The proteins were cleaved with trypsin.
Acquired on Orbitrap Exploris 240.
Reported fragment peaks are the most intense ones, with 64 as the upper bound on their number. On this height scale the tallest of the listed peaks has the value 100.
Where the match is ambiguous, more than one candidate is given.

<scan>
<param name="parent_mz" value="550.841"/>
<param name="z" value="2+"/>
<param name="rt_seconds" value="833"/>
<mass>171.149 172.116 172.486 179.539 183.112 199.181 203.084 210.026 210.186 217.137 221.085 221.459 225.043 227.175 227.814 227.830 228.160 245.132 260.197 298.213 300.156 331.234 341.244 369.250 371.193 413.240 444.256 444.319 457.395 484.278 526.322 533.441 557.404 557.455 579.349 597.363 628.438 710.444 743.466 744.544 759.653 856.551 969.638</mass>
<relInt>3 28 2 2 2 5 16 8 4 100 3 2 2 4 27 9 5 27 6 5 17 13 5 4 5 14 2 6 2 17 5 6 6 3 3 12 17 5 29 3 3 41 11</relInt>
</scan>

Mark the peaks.
* 260.197 = y2
* 331.234 = y3
* 444.319 = y4
* 557.404 = y5
* 628.438 = y6
* 743.466 = y7
* 856.551 = y8
* 969.638 = y9
* 245.132 = b2
* 217.137 = a2
* 199.181 = internal LL-CO
* 227.175 = internal LL
* 298.213 = internal ALL
* 300.156 = internal LDA
* 369.250 = internal ALLA
* 413.240 = internal LLDA

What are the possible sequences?
  MLLDALLALK	very high, 99%

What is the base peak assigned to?
What appears at m/z 217.137 is a2, namely the first 2 residues (ML), charge 1+, minus CO.